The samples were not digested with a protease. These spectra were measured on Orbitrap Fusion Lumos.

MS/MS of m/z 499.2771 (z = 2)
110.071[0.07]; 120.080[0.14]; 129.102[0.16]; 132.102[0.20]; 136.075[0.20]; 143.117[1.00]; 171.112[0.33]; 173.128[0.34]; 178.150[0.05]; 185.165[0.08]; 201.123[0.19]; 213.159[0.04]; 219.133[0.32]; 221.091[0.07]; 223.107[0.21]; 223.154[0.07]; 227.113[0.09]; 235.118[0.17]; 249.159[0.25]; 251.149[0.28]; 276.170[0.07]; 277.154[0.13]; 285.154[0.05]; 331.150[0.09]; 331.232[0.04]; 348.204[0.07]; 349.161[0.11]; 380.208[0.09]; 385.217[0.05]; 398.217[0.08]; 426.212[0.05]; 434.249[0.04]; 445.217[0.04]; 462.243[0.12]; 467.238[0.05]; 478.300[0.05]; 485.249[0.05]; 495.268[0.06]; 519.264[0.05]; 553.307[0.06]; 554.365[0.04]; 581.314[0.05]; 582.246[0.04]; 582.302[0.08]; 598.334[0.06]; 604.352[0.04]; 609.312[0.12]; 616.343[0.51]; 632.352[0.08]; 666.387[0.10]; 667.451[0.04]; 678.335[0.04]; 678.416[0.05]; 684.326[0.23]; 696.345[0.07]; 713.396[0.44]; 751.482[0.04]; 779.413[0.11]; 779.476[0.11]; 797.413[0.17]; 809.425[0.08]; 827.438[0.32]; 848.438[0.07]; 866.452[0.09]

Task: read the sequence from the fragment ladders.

The precursor m/z of 499.2771 at charge 2+ translates to a neutral mass of 996.540 Da.

y ladder, read from the C-terminal end, beginning with water plus a proton (19.018):
y1 132.102: +113.084 = L/I
y2 219.133: +87.031 = S
y 616.343: +397.210 = a gap of unknown composition
y 713.396: +97.053 = P
y 827.438: +114.042 = N
Interval from the last y ion to the full peptide (MH+): 170.11 = maybe A + V, or G + L/I; order not shown

b series | from N-terminus | start H+ (1.007):
b2 171.112: +170.105 = maybe A + V, or G + L/I; order not shown
b3 285.154: +114.042 = N
b5 519.264: +234.110 = maybe A + Y, or F + S, or H + P; order not shown
b6 632.352: +113.088 = L/I
b7 779.413: +147.061 = F
b8 866.452: +87.039 = S
Delta mass, final b ion to full peptide (MH+ minus water): 113.08 = L/I

The complement of y 616.343 lies 137.05 from b 519.264: H

Putting the steps together: [gap 170.105]NPHLFSL. This is not a full sequence. Read L as L or I.

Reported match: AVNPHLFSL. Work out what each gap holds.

170.105: AV, 170.106 by calculation
Total: 996.539 Da calculated, 996.540 Da from the precursor.

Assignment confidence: confident
Interpreted peaks:
132.102: y1
219.133: y2
616.343: y5
713.396: y6
827.438: y7
171.112: b2
285.154: b3
519.264: b5
632.352: b6
779.413: b7
866.452: b8
201.123: y2-H2O
598.334: y5-H2O
809.425: y7-H2O
848.438: b8-H2O
143.117: a2
604.352: a6
223.154: int. HL-CO
235.118: int. PH
251.149: int. HL
348.204: int. PHL
349.161: int. NPH
398.217: int. HLF
462.243: int. NPHL
485.249: int. HLFS
495.268: int. PHLF
582.302: int. PHLFS
110.071: immonium H
120.080: immonium F